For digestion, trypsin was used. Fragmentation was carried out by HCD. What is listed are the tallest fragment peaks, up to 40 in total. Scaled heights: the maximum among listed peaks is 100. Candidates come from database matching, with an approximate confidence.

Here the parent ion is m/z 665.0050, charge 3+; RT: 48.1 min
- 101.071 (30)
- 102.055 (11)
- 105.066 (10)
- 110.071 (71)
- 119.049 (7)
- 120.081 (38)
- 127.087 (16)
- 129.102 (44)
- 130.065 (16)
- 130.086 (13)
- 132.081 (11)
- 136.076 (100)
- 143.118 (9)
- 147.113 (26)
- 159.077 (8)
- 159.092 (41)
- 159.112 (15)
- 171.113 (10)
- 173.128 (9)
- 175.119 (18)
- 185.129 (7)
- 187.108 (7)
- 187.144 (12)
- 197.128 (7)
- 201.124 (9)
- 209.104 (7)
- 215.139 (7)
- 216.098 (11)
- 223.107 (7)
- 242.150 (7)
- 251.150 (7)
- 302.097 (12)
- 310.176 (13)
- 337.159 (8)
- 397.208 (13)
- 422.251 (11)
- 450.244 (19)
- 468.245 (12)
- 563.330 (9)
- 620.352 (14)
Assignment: LGAAHLGLSQYDDAIASYK, 0.99
Chemical formula: C89H137N23O29
Monoisotopic mass: 1991.9953 Da
Mass error: -1.0 ppm
Bond coverage: 9 of 18
Ion assignments: 147.113 is y1 | 310.176 is y2 | 397.208 is y3 | 468.245 is y4 | 171.113 is b2 | 242.150 is b3 | 450.244 is b5 | 563.330 is b6 | 620.352 is b7 | 129.102 is y1-18 | 130.086 is y1-17 | 143.118 is a2 | 422.251 is a5 | 159.077 is internal AS | 173.128 is internal LS-28 | 185.129 is internal AI | 201.124 is internal LS | 209.104 is internal AH | 216.098 is internal SQ | 251.150 is internal HL | 302.097 is internal DDA | 337.159 is internal GAAH | 101.071 is immonium Q | 110.071 is immonium H | 136.076 is immonium Y